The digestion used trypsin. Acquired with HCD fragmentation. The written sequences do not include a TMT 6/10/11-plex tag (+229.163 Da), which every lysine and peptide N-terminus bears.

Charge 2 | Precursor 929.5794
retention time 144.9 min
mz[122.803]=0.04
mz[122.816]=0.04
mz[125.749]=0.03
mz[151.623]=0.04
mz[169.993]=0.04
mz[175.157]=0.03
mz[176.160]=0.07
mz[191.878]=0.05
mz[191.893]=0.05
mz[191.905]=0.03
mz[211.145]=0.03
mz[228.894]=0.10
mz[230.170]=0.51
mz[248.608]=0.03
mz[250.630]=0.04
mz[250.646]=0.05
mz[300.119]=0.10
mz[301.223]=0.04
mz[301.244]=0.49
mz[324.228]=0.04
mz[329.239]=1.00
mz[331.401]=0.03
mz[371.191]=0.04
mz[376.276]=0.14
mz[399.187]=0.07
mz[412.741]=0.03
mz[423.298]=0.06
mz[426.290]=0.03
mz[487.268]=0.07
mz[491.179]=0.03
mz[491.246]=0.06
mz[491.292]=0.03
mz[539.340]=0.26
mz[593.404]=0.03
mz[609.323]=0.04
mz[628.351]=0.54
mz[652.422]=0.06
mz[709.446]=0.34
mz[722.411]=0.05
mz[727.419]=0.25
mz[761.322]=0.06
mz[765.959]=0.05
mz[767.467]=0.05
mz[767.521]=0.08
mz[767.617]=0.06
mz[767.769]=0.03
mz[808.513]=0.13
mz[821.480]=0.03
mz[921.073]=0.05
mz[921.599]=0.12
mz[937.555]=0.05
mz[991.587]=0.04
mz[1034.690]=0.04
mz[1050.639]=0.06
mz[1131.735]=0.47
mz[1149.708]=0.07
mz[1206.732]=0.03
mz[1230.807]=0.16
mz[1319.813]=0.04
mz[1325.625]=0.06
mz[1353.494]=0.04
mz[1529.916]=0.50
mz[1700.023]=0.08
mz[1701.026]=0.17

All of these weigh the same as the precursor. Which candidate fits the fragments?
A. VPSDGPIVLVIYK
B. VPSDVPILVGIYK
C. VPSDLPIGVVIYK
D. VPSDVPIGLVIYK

Result: B, VPSDVPILVGIYK. Matched fragment ions of the b and y series: 10 for A, 19 for B, 10 for C and 15 for D.

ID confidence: confident
Annotation: 211.145 int(PI); 230.170 tag ion; 300.119 int(PSD); 301.244 a1; 324.228 int(PIL); 329.239 b1; 376.276 y1; 399.187 int(PSDV); 423.298 int(VPIL); 426.290 b2; 539.340 y2; 593.404 int(PILVGI); 609.323 int(PSDVPI); 628.351 b4; 652.422 y3; 709.446 y4; 727.419 b5; 808.513 y5; 921.073 p-NH3^2+; 921.599 y6; 937.555 b7; 1034.690 y7; 1050.639 b8; 1131.735 y8; 1149.708 b9; 1206.732 b10; 1230.807 y9; 1319.813 b11; 1529.916 y12